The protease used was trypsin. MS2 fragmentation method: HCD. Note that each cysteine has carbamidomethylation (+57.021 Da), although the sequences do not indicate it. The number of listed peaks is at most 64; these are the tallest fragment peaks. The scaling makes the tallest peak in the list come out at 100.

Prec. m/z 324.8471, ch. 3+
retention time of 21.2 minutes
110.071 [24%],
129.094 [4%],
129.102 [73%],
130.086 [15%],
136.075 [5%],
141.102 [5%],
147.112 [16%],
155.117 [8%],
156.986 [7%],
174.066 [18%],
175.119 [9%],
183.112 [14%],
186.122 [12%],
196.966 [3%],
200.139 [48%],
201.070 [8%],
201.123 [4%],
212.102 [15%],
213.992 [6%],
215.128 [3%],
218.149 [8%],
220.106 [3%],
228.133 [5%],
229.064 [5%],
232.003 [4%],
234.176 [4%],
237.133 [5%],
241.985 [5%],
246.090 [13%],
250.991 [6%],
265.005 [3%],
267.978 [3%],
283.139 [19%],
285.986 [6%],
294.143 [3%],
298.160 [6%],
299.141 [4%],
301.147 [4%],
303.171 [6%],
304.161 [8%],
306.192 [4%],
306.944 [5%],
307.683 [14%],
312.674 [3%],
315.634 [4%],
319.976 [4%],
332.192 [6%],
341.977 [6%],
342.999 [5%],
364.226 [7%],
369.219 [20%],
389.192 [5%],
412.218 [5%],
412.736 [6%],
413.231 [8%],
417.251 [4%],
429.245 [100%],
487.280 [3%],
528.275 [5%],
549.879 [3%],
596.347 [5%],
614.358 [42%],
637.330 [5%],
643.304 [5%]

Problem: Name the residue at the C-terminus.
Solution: That is lysine (K).

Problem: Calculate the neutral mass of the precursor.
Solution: Using (m/z − 1.00728) × 3, the mass is 971.519 Da.

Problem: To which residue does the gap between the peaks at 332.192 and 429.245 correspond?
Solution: Observed difference: 97.053. Matching residue: proline (P). Residue mass: 97.053.

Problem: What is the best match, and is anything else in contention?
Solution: MNIGKPNAK 0.99

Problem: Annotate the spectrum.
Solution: 129.102 is y1-H2O; 130.086 is y1-NH3; 147.112 is y1; 200.139 is y2-H2O; 201.123 is y2-NH3; 215.128 is y4++; 218.149 is y2; 229.064 is b2-NH3; 246.090 is b2; 283.139 is internal PNA; 307.683 is y6++; 332.192 is y3; 364.226 is y7++; 412.218 is y4-NH3; 412.736 is y8-NH3++; 429.245 is y4; 614.358 is y6

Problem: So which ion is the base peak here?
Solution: The ion y4 gives the peak at m/z 429.245; it corresponds to the last 4 residues (PNAK), charge 1+.